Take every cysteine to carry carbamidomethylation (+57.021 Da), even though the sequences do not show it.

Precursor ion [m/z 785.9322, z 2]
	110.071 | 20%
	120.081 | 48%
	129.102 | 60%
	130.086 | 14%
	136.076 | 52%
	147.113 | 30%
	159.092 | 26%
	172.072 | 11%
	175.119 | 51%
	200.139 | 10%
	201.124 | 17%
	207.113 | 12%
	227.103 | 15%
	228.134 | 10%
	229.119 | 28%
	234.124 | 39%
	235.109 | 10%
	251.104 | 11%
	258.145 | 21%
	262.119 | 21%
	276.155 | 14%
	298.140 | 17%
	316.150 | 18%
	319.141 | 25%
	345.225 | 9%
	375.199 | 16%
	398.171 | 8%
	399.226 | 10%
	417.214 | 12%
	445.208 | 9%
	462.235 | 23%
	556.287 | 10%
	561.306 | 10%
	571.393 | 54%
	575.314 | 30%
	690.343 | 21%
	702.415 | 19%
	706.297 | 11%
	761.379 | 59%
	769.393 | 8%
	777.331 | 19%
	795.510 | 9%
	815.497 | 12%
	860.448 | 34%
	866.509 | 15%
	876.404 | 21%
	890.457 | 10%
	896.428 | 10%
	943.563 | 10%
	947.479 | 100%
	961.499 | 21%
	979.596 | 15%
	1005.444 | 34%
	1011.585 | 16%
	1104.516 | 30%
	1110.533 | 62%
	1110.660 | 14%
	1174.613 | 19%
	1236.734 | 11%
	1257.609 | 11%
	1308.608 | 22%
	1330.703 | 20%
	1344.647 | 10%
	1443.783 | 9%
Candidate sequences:
1. GNYSGLIEVQHILK (0.90)
Molecular formula: C71H115N19O21 | Precursor error: -1.0 ppm | Intensity explained: 16% | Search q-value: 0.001 | Protein match: PhoH-like protein (GQ588_03310, A0A857DGU7) | Taxon: Dehalobacter restrictus | Neutral mass: 1569.850 Da
Assigned peaks:
147.113 y1
866.509 y7
979.596 y8
1236.734 y11
172.072 b2
129.102 y1-H2O
130.086 y1-NH3
110.071 immonium H
136.076 immonium Y
Likely also present: LDSFYSVADTEIGR, 2+, precursor 786.88. Ions: y1 175.119, b2 229.119, b3 316.150, y3 345.225, y5 575.314, y6 690.343, y7 761.379, y8 860.448, y9 947.479, y11 1257.609, y12 1344.647

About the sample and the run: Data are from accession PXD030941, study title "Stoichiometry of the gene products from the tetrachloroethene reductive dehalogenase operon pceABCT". The sample originates from Dehalobacter restrictus. The peptides result from digestion with trypsin. Instrument: Orbitrap Exploris 480; fragmentation: HCD.